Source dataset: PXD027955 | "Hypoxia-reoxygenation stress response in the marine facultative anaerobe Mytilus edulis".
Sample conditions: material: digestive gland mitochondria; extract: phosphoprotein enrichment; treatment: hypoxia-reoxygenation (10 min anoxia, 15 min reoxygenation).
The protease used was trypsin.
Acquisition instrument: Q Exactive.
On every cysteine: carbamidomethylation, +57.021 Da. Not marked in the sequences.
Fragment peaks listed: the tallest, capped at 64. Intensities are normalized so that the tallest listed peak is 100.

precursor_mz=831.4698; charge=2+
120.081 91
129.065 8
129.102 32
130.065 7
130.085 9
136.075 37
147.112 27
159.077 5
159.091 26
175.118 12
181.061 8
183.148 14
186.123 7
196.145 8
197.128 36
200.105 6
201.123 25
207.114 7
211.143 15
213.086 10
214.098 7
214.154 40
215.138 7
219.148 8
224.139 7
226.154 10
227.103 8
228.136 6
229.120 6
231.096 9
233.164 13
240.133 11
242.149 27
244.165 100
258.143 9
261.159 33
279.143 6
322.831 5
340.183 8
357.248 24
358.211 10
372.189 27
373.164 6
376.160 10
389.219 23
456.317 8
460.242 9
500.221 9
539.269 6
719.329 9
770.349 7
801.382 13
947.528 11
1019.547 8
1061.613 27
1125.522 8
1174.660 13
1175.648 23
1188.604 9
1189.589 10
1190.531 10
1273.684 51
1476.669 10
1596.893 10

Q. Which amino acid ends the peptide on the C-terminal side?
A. That is lysine (K).

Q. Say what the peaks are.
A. 147.11: y1 +K; 244.17: y2 +P; 357.25: y3 +L; 456.32: y4 +V; 242.15: b2 +QL; 389.22: b3 +F; 129.10: y1-H2O; 130.09: y1-NH3; 226.15: y2-H2O; 224.14: b2-H2O; 372.19: b3-NH3; 1188.60: b10-H2O; 1189.59: b10-NH3; 214.15: a2; 376.16: NNF internal; 120.08: F immonium

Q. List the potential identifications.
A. QLFVNNFTELVLPK (prob. 99%)